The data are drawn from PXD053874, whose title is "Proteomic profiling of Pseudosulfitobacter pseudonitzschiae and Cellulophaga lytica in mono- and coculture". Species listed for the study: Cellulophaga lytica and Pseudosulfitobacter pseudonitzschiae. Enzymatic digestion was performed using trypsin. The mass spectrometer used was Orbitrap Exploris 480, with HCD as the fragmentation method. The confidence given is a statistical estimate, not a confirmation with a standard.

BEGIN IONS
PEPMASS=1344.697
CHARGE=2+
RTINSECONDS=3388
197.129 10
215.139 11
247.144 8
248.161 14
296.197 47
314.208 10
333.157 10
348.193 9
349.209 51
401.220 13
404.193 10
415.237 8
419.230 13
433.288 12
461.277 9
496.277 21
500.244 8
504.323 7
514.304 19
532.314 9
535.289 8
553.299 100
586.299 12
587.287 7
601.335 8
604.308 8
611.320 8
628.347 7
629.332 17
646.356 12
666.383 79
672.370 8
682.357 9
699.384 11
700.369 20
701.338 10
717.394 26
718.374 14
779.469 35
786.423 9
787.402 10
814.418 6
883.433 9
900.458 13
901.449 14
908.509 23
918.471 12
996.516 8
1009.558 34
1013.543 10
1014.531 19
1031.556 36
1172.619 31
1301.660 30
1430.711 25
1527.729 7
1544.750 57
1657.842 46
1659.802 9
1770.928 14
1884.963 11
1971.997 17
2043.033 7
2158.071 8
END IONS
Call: LTVFANASNLLNEEYTEILGFTTK (0.99)
Explained intensity: 86% | Cleavages seen: 21 of 23 | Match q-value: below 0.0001 | From protein: TonB-dependent receptor plug (Celly_0153, F0RGG3) | Organism: Cellulophaga lytica
Fragment matches: 197.129 = b2-H2O, 215.139 = b2, 247.144 = internal VF, 248.161 = y2, 296.197 = b3-H2O, 314.208 = b3, 333.157 = internal FAN, 348.193 = internal TVF, 349.209 = y3, 404.193 = internal FANA, 419.230 = internal TVFA, 461.277 = b4, 496.277 = y4, 504.323 = a5, 514.304 = b5-H2O, 532.314 = b5, 535.289 = y5-H2O, 553.299 = y5, 628.347 = b6-H2O, 629.332 = b6-NH3, 646.356 = b6, 666.383 = y6, 699.384 = b7-H2O, 700.369 = b7-NH3, 717.394 = b7, 779.469 = y7, 786.423 = b8-H2O, 787.402 = b8-NH3, 900.458 = b9-H2O, 901.449 = b9-NH3, 908.509 = y8, 918.471 = b9, 1009.558 = y9, 1013.543 = b10-H2O, 1014.531 = b10-NH3, 1031.556 = b10, 1172.619 = y10, 1301.660 = y11, 1430.711 = y12, 1527.729 = y13-NH3, 1544.750 = y13, 1657.842 = y14, 1770.928 = y15, 1884.963 = y16, 1971.997 = y17, 2043.033 = y18